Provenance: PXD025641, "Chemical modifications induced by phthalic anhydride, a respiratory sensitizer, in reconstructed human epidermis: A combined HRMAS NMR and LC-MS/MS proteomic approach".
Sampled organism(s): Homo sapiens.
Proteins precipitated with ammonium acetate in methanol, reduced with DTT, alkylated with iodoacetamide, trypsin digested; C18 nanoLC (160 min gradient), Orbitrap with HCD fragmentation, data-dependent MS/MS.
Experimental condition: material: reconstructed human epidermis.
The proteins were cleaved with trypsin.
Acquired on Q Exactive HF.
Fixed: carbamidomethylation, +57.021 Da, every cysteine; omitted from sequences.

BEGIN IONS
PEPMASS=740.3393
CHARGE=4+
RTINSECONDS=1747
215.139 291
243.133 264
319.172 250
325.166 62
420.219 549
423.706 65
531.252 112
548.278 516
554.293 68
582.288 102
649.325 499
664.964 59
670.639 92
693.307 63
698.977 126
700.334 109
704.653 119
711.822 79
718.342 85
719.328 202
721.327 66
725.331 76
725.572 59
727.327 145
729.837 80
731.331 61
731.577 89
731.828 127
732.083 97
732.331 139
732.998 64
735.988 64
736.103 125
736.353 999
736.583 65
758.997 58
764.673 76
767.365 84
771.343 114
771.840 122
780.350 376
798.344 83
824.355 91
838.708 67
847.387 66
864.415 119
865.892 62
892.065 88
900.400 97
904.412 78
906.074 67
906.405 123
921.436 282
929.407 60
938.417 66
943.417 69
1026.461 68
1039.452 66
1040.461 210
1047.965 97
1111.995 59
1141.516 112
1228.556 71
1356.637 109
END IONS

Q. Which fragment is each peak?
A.
319.17	y3 +GSR
420.22	y4 +T
548.28	y5 +Q
649.33	y6 +T
325.17	y6++
736.35	y7 +S
864.42	y8 +Q
921.44	y9 +G
1228.56	y12 +SGY
711.82	y14++ +GH
780.35	y15++ +H
731.33	y21+++
838.71	y24+++ +HGQ
906.07	y26+++ +TT
243.13	b2 +LE
582.29	b5 +TTH
767.37	b7 +GQ
1040.46	b10 +TGD
1141.52	b11 +T
865.89	b16++
1047.97	b20++
698.98	b20+++
1112.00	b21++ +Q
531.25	y5-NH3
718.34	y7-H2O
719.33	y7-NH3
847.39	y8-NH3
423.71	y8-H2O++
904.41	y9-NH3
771.34	y15-H2O++
771.84	y15-NH3++
900.40	b17-H2O++
929.41	b18-NH3++
1039.45	b20-NH3++
215.14	a2
554.29	a5
906.41	y26+++ M+1

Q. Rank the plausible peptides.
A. LETTHGQTGDTTR(cit)HGHSGYGQSTQTGSR (prob. 85%)

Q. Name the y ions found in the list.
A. y3, y4, y5, y6, y7, y8, y9, y12, y14, y15, y21, y24 and y26.